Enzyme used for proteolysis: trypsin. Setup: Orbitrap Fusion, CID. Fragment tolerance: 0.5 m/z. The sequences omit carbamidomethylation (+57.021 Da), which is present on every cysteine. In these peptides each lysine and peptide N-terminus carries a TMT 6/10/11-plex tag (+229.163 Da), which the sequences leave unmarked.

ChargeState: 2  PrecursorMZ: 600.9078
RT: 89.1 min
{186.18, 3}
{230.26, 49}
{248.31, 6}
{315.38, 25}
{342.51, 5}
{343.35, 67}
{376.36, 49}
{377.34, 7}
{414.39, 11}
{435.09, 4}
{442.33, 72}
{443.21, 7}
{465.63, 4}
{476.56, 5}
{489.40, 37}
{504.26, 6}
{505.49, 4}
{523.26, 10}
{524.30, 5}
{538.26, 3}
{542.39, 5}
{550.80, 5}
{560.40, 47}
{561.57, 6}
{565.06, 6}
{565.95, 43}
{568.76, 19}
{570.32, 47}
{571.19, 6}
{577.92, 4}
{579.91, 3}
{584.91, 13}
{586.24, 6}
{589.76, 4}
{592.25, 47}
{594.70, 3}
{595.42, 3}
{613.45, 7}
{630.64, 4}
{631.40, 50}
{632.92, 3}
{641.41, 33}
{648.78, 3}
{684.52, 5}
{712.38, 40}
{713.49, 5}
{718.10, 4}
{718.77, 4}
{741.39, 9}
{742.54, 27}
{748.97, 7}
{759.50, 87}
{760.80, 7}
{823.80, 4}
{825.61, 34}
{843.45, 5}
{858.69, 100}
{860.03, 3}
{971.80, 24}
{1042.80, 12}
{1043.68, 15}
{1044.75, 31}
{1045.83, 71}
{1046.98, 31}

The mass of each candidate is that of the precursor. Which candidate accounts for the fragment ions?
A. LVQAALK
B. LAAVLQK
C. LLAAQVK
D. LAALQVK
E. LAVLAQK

Result: A, LVQAALK. Matched b and y ions stand at 12 for A, 6 for B, 4 for C, 5 for D and 6 for E.

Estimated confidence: confident, 99%
Fragment annotation: y1 376.36 | y2 489.40 | y3 560.40 | y4 631.40 | y5 759.50 | y6 858.69 | b1 343.35 | b2 442.33 | b3 570.32 | b4 641.41 | b5 712.38 | b6 825.61 | y5-H2O 741.39 | y5-NH3 742.54 | a1 315.38 | a2 414.39 | a5 684.52 | prec-H2O++ 592.25 | y1 isotope 377.34 | b2 isotope 443.21 | y3 isotope 561.57 | b3 isotope 571.19 | b5 isotope 713.49